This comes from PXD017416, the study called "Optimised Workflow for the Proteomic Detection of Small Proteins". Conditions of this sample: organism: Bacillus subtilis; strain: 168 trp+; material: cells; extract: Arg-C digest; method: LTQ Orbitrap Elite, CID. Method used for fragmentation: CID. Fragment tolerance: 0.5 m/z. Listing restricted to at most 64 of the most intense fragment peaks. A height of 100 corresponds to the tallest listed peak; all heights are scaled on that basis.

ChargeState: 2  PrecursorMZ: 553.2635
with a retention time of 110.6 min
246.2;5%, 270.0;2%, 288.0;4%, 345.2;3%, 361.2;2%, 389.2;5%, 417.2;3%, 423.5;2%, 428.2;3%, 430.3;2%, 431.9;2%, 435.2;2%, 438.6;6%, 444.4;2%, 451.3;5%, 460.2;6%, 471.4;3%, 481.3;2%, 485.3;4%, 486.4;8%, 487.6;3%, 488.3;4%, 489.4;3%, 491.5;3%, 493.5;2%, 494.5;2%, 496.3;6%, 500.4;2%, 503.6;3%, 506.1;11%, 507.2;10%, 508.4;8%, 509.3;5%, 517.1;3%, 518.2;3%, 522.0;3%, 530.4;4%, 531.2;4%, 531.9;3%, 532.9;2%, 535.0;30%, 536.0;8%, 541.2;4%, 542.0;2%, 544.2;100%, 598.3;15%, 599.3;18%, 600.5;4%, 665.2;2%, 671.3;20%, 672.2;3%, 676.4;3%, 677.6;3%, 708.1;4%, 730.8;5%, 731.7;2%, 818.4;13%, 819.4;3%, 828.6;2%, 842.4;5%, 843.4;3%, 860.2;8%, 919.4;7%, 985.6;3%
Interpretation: ADTFYFDVK (very strong)
Calculated monoisotopic mass: 1104.5128 Da
Mass error: -0.3 ppm
Matched intensity: 46%
Bond coverage: 6 of 8
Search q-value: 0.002
Cleavage: one end was not made by the enzyme
Explained peaks: 246.2 is y2, 361.2 is y3, 671.3 is y5, 818.4 is y6, 919.4 is y7, 435.2 is b4, 598.3 is b5, 860.2 is b7, 270.0 is b3-H2O, 417.2 is b4-H2O, 842.4 is b7-H2O, 544.2 is parent-H2O(2+), 672.2 is y5 isotope, 819.4 is y6 isotope, 843.4 is b7-H2O isotope